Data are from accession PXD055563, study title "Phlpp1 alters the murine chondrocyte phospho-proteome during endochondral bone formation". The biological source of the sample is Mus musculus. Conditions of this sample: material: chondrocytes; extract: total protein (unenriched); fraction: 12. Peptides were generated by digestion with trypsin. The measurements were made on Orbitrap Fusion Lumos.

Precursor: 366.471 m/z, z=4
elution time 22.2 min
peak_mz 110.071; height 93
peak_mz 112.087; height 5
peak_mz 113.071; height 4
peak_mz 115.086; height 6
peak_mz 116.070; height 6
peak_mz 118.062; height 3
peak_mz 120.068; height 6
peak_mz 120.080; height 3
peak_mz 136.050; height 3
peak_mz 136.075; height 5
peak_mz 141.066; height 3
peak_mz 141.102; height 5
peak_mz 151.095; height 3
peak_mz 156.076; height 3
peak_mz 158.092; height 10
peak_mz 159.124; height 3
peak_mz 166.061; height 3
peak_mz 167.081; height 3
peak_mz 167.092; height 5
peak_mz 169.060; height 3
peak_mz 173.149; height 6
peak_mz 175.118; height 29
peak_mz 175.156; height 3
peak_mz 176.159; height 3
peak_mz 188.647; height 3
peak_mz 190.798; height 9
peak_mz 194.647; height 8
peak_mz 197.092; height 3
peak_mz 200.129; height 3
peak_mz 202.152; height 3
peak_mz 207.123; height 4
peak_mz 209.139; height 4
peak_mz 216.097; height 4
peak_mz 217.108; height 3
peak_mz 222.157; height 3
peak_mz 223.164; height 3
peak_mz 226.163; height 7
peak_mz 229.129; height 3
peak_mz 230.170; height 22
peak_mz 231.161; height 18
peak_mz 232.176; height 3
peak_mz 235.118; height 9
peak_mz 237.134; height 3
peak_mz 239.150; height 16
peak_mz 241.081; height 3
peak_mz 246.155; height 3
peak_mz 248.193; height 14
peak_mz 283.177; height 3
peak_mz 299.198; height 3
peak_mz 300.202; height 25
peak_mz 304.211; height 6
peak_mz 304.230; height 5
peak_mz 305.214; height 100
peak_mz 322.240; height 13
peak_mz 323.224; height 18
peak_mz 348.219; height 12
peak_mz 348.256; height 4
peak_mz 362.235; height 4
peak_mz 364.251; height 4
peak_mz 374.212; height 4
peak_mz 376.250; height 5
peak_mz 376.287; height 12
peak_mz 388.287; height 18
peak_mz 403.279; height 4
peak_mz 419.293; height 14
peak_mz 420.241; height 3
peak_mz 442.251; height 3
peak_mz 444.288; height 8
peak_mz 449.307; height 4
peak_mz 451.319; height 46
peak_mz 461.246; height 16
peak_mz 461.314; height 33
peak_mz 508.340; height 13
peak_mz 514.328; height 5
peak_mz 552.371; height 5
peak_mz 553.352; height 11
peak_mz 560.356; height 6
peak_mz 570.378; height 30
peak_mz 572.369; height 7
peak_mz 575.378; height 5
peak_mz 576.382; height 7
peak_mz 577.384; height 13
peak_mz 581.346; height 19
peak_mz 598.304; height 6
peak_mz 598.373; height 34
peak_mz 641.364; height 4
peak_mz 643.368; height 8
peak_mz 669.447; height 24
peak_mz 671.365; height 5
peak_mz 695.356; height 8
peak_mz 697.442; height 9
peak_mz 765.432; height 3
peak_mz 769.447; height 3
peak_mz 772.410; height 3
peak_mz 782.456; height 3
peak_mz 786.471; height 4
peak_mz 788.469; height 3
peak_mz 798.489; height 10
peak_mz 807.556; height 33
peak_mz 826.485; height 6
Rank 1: [TMTpro]-RHVEEGK[TMTpro]
Conf.: 95%
Next best: n/a
Formula: C51[13C]14H109N15[15N]4O18
Monoisotopic mass: 1461.8549 Da
Bond coverage: 6 of 6
Protein's organism: Mus musculus
Order not fixed by the main ion series: none
Explained peaks: y1 = 451.32, y1^2+ = 226.16, y2 = 508.34, b1 = 461.31, b1^2+ = 231.16, b2 = 598.37, b2^3+ = 200.13, b3 = 697.44, b4 = 826.49, b2-NH3 = 581.35, a2 = 570.38, a3 = 669.45, a4 = 798.49, immonium H = 110.07, immonium R-NH3 = 112.09, whole tag = 305.21
Likely co-fragmented peptide: [TMTpro]-VPHSQAR, 3+, precursor 366.88. Ions: y1 = 175.12, y2 = 246.16, y3 = 374.21, y4 = 461.25, y5 = 598.30, y6 = 695.36